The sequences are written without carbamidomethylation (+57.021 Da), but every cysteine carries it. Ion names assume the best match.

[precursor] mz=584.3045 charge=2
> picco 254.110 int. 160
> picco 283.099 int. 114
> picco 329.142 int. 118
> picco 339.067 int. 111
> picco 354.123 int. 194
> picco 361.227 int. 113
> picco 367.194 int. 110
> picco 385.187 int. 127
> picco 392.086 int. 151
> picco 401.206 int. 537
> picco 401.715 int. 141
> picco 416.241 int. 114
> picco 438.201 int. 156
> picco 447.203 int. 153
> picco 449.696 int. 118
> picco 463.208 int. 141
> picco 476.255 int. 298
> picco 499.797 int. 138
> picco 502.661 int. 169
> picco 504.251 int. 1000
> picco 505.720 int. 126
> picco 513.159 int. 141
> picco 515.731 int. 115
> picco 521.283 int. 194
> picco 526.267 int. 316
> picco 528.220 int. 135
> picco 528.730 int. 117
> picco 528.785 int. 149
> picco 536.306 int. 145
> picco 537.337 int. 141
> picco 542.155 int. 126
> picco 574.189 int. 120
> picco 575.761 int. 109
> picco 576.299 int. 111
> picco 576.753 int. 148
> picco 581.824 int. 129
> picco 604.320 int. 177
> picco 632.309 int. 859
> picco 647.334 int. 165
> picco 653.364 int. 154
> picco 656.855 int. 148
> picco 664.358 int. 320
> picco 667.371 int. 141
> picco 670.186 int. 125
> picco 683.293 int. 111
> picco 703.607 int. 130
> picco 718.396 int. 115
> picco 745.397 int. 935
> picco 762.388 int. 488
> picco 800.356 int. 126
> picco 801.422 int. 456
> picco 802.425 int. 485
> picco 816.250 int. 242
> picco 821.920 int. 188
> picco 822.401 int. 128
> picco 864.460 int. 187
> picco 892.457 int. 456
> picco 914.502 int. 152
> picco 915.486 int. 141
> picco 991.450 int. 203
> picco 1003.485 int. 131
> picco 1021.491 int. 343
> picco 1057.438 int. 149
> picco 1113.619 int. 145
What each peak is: 536.306 [y4], 664.358 [y5 +Q], 801.422 [y6 +H], 401.206 [y6++], 914.502 [y7 +L], 528.785 [y9++ +AA], 254.110 [b3 +(pyro)-QAA], 367.194 [b4 +L], 504.251 [b5 +H], 632.309 [b6 +Q], 745.397 [b7 +L], 892.457 [b8 +F], 1021.491 [b9 +E], 647.334 [y5-NH3], 1003.485 [b9-H2O], 476.255 [a5], 864.460 [a8]
Rank 1: (pyro)-QAALHQLFEK
Estimated confidence: 99%
Mods: cyclisation to pyroglutamate on the N-terminus
Molecular formula: C54H82N14O15
Error: -11.9 ppm
Explained intensity: 46%
Backbone bonds with an ion: 8 of 9
Order taken from the database: none

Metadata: Washed sperm were sonicated in lysis buffer, and protein was quantified by BCA and digested with trypsin. Peptides were separated on a 25 cm C18 column with a nanoElute UHPLC and analysed label-free on a timsTOF Pro in PASEF mode. Experimental condition: organism: Macaca fascicularis; material: sperm. Protease for the digest: trypsin. Mass spectrometer: timsTOF Pro.